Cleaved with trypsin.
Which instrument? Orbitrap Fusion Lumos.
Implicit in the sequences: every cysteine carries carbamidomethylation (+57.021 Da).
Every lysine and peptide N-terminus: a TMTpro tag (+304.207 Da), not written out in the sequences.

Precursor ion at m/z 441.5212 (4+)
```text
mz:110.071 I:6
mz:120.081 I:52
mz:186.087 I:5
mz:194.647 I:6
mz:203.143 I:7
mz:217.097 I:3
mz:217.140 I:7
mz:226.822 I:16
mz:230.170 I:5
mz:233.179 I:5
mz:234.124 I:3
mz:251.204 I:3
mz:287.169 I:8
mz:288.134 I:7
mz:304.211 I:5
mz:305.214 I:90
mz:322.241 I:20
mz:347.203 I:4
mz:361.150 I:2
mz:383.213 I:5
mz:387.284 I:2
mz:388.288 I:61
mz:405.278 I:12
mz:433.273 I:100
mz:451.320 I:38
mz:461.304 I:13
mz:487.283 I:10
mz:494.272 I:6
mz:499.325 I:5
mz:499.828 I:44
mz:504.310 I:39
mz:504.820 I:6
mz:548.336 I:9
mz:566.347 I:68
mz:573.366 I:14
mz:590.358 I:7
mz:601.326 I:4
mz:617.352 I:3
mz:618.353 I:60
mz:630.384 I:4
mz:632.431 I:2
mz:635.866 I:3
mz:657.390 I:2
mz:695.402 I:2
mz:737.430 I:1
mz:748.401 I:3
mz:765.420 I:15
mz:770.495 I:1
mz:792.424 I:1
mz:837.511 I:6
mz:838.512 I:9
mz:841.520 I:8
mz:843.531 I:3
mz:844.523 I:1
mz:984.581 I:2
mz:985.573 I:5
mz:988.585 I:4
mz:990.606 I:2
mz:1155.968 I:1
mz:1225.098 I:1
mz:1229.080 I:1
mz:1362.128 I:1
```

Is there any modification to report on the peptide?
Negative.

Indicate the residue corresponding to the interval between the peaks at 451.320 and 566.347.
The separation is 115.027, consistent with aspartate (D) at residue mass 115.027.

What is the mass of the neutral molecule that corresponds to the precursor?
The value is 1762.056 Da, the product of (m/z − 1.00728) and 4.

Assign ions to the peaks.
immonium F (120.08), AN internal (186.09), whole tag (305.21), a1+ (405.28), b1+ (433.27), y1+ (451.32), b2-NH3+ (487.28), y3++ (499.83), b2+ (504.31), y2-H2O+ (548.34), y2+ (566.35), y4++ (573.37), a3+ (590.36), b3-NH3+ (601.33), b3+ (618.35), y5++ (630.38), y6-NH3++ (657.39), FKD internal (695.40), a4+ (737.43), b4-NH3+ (748.40), b4+ (765.42)

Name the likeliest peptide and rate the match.
QANFKDK (prob. 0.99)

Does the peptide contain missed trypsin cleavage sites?
Yes; the enzyme missed 1, after K5.

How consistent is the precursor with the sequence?
The error is -0.1 ppm, given a calculated m/z of 441.5213.

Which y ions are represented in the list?
y1, y2, y3, y4 and y5.

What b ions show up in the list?
b1, b2, b3 and b4.